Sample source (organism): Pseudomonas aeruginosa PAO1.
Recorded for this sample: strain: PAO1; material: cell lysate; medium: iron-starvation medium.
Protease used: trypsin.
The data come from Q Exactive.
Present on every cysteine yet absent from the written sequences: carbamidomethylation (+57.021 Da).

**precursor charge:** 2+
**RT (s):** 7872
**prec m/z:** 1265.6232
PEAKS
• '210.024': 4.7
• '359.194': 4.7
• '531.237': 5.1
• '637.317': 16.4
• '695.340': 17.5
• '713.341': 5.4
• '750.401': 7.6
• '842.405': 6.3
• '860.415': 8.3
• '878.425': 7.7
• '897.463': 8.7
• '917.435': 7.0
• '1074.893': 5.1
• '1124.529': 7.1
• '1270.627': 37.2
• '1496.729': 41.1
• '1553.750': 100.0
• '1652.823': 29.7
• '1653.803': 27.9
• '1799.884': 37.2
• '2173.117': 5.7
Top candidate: STGIGDTVFVGPEPEFFIFDEVK
Assignment confidence: good, 90%
PTMs: none | Molecular formula: C119H172N24O37 | Calculated monoisotopic mass: 2529.2315 Da | Error: +0.1 ppm | Bonds covered: 10 of 22 | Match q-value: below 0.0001 | Source protein: Glutamine synthetase (glnA, Q9HU65) | Protein positions: 118-140 | Organism: Pseudomonas aeruginosa
Fragment ions:
359.194  b4
531.237  b6
637.317  y5
713.341  b8-H2O
750.401  y6
860.415  b9-H2O
878.425  b9
897.463  y7
1270.627  y10
1496.729  y12
1553.750  y13
1652.823  y14
1799.884  y15